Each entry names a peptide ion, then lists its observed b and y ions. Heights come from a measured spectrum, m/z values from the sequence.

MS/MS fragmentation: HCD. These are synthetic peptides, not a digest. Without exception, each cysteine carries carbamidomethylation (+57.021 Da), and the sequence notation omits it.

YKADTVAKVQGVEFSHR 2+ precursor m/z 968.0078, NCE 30
- [959.469, 100] = y8
- [1058.538, 66] = y9
- [1257.670, 61] = y11
- [1186.633, 41] = y10
- [822.429, 40] = y15++
- [831.411, 31] = y7
- [678.346, 26] = b6
- [175.119, 22] = y1
- [976.546, 22] = b9
- [877.478, 18] = b8
- [1356.738, 18] = y12
- [478.230, 18] = b4
- [749.383, 18] = b7
- [675.321, 15] = y5
- [886.476, 15] = y16++
- [729.397, 15] = y13++
- [546.278, 14] = y4
- [1457.786, 14] = y13
- [786.910, 13] = y14++
- [1104.605, 12] = b10
- [292.166, 12] = b2
- [399.210, 9] = y3
- [1643.850, 8] = y15
- [579.277, 8] = b5
- [363.203, 6] = b3
- [1572.813, 6] = y14
- [774.389, 5] = y6
- [1760.897, 5] = b16
- [629.339, 5] = y11++
- [312.178, 5] = y2
- [1260.695, 4] = b12
- [1389.737, 3] = b13
- [678.873, 3] = y12++
- [1161.626, 3] = b11
- [1536.806, 3] = b14
- [593.820, 2] = y10++
- [695.372, 2] = b13++
- [880.952, 2] = b16++

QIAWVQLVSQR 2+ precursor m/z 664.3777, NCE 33
- [1086.605, 100] = y9
- [829.489, 86] = y7
- [730.421, 85] = y6
- [1015.568, 55] = y8
- [602.362, 30] = y5
- [390.210, 27] = y3
- [242.150, 26] = b2
- [313.187, 23] = b3
- [489.278, 23] = y4
- [175.119, 11] = y1
- [598.335, 5] = b5
- [1199.690, 5] = y10
- [499.266, 4] = b4
- [303.178, 4] = y2

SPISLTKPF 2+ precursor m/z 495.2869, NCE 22
- [692.398, 100] = y6
- [451.771, 43] = y8++
- [263.139, 40] = y2
- [805.482, 34] = y7
- [298.176, 32] = b3
- [185.092, 29] = b2
- [492.282, 28] = y4
- [605.366, 28] = y5
- [727.435, 21] = b7
- [385.208, 17] = b4
- [403.245, 16] = y7++
- [599.340, 11] = b6
- [391.234, 10] = y3
- [498.292, 9] = b5
- [412.747, 5] = b8++
- [902.535, 1] = y8
- [166.086, 1] = y1
- [364.221, 1] = b7++
- [303.186, 1] = y5++

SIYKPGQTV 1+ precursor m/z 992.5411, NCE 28
- [501.267, 100] = y5
- [629.362, 23] = y6
- [792.425, 16] = y7
- [364.187, 14] = b3
- [774.414, 9] = b7
- [875.462, 6] = b8
- [201.123, 6] = b2
- [492.282, 6] = b4
- [646.356, 5] = b6
- [589.334, 4] = b5